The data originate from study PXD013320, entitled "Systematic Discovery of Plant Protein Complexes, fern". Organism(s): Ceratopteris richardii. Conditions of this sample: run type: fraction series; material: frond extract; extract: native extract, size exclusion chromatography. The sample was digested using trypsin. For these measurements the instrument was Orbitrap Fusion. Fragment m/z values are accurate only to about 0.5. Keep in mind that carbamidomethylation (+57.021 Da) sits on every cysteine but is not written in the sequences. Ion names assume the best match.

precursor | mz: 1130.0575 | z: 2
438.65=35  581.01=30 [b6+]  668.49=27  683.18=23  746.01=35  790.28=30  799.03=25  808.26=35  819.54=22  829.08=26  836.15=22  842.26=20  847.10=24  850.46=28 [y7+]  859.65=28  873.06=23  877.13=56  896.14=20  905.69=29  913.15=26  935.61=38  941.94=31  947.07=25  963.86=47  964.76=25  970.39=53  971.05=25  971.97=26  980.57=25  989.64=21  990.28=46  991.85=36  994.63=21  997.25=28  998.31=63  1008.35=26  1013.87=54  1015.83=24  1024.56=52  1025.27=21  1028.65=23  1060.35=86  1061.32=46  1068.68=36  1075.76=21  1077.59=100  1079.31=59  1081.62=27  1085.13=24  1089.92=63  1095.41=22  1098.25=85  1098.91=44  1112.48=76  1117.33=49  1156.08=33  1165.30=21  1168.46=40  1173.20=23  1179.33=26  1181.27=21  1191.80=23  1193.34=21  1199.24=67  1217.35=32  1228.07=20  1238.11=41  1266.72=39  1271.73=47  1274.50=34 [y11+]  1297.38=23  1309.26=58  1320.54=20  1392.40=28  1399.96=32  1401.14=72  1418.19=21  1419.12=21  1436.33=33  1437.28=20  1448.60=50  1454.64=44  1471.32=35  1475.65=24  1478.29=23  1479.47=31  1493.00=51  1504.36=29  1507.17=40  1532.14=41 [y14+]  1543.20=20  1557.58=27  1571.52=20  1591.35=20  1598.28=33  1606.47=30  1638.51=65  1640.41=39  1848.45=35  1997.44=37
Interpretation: HGADEAM[+15.9949]GSLTIPLSQLFAER
Est. probability: 90%
Lower-ranked matches: none
Modified residues: oxidation on M7; Formula: C97H155N27O33S; Bonds covered: 4 of 20; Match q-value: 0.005; Source protein: C2 domain-containing protein (KP509_09G084100, A0A8T2U8L1); Protein positions: 77-97